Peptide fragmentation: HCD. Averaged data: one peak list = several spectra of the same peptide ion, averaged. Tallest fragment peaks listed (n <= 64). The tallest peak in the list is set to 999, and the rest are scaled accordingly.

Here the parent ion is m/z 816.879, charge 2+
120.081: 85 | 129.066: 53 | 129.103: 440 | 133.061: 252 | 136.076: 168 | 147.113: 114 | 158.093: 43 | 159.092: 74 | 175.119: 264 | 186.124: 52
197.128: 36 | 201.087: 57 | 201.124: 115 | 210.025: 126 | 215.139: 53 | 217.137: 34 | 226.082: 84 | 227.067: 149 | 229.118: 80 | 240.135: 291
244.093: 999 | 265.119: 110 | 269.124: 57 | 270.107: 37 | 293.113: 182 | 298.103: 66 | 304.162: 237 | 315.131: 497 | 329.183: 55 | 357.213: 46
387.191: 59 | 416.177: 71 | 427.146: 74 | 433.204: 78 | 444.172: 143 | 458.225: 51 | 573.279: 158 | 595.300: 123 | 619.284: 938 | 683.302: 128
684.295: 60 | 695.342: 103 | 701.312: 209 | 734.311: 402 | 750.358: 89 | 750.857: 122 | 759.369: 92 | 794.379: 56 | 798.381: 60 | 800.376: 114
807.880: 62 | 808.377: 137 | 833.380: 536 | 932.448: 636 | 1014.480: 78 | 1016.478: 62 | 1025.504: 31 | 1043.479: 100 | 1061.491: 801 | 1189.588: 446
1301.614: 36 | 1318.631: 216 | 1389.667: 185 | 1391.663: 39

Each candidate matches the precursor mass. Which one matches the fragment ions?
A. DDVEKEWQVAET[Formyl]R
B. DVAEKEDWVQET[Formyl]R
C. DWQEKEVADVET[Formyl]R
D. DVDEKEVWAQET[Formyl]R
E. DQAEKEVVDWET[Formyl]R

E, i.e. DQAEKEVVDWET[Formyl]R. How many b and y ions does each candidate match? 4 for A, 4 for B, 5 for C, 4 for D and 20 for E.

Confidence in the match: high
Assignments:
158.093 y1-NH3
159.092 Imm-W
175.119 y1
201.087 internal AE
201.124 internal EV-CO
226.082 b2-H2O
227.067 b2-NH3
229.118 internal EV
244.093 b2
298.103 b3-NH3
304.162 y2
315.131 b3
329.183 internal AEK
357.213 internal KEV
387.191 internal EKE
416.177 y3-NH3
427.146 b4-NH3
433.204 y3
444.172 b4
458.225 internal AEKE
595.300 y9(2+)
619.284 y4
683.302 b6-H2O
684.295 b6-H2O isotope
695.342 y11(2+)
701.312 b6
734.311 y5
750.358 y12-H2O(2+)
750.857 y12-NH3(2+)
759.369 y12(2+)
800.376 b7
807.880 p-H2O(2+)
833.380 y6
932.448 y7
1014.480 b9
1043.479 y8-H2O
1061.491 y8
1189.588 y9
1301.614 y10-NH3
1318.631 y10
1389.667 y11